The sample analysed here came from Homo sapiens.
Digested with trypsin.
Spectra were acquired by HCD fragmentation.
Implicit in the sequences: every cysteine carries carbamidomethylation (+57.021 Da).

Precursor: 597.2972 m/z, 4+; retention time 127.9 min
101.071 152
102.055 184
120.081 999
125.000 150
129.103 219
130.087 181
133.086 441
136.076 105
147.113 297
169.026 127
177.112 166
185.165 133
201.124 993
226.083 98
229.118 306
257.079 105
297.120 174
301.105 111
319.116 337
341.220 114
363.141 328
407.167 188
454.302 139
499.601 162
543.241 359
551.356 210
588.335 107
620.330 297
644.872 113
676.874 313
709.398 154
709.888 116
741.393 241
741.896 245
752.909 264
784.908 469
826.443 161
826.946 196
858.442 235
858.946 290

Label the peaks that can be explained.
101.071 (Q immonium), 102.055 (E immonium), 120.081 (F immonium), 129.103 (y1-H2O), 130.087 (y1-NH3), 147.113 (y1), 201.124 (a2), 229.118 (b2), 454.302 (y4), 543.241 (b5), 551.356 (y5), 620.330 (y10 2+), 644.872 (y11-CH4SO 2+), 676.874 (y11 2+), 709.398 (y12-CH4SO 2+), 741.393 (y12 2+), 741.896 (y12 2+ isotope), 752.909 (y13-CH4SO 2+), 784.908 (y13 2+), 826.443 (y14-CH4SO 2+), 826.946 (y14-CH4SO 2+ isotope), 858.442 (y14 2+), 858.946 (y14 2+ isotope)

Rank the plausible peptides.
DLENAQFSEIQM[Oxidation]ERQPPPLK (confident, 99%)

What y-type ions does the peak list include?
y1, y4, y5, y10, y11, y12, y13 and y14.

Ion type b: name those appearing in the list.
b2 and b5.